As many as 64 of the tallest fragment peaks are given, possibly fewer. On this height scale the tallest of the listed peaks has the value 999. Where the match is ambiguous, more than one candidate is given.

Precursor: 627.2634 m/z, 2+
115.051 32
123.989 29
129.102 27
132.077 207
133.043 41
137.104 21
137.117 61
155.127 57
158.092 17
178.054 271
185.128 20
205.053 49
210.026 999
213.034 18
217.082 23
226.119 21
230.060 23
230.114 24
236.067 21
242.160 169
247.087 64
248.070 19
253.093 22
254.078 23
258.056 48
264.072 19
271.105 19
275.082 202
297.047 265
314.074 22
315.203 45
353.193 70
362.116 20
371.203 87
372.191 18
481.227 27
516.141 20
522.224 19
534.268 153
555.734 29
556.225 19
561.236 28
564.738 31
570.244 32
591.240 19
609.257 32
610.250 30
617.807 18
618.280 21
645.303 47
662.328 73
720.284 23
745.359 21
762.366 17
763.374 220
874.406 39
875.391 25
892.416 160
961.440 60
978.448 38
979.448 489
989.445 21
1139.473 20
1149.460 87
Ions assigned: y1 at 155.127 | y2 at 242.160 | y3 at 371.203 | y4 at 534.268 | y5 at 662.328 | y6 at 763.374 | y7 at 892.416 | y8 at 979.448 | y9 at 1139.473 | y9++ at 570.244 | b2 at 275.082 | b3 at 362.116 | y1-H2O at 137.117 | y3-H2O at 353.193 | y5-NH3 at 645.303 | y6-H2O at 745.359 | y7-H2O at 874.406 | y7-NH3 at 875.391 | y8-H2O at 961.440 | y8-H2O++ at 481.227 | y9-H2O++ at 561.236 | b2-NH3 at 258.056 | a2 at 247.087 | internal-SE at 217.082 | internal-C(+57.02)S-H2O at 230.060 | internal-TQ at 230.114 | internal-C(+57.02)S at 248.070 | internal-ETQY at 522.224 | C(cam) immonium at 133.043
Ranked matches: {"NC(+57.02)SETQYESK(+8.01)": "almost certain, 99%"}
Mods: carbamidomethylation on C2 and a heavy SILAC label on K10 | Molecular formula: C43[13C]6H76N12[15N]2O22S | Monoisotopic mass: 1252.5121 Da | Error: +0.1 ppm | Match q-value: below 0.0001 | From protein: 14-3-3 protein gamma (YWHAG, P61981) | Position in protein: 111-120 | Order not shown by the fragments: none

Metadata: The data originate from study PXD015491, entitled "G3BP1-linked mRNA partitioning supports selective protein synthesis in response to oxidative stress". The sample under study is from Homo sapiens. Recorded for this sample: strain: PC-3; material: cells; extract: streptavidin pull-down of APEX-biotinylated proteins; silac mix: light empty-vector APEX control and heavy APEX-G3BP1. Proteolytic enzyme: trypsin. Spectra were acquired by HCD fragmentation; the instrument was Orbitrap Fusion Lumos.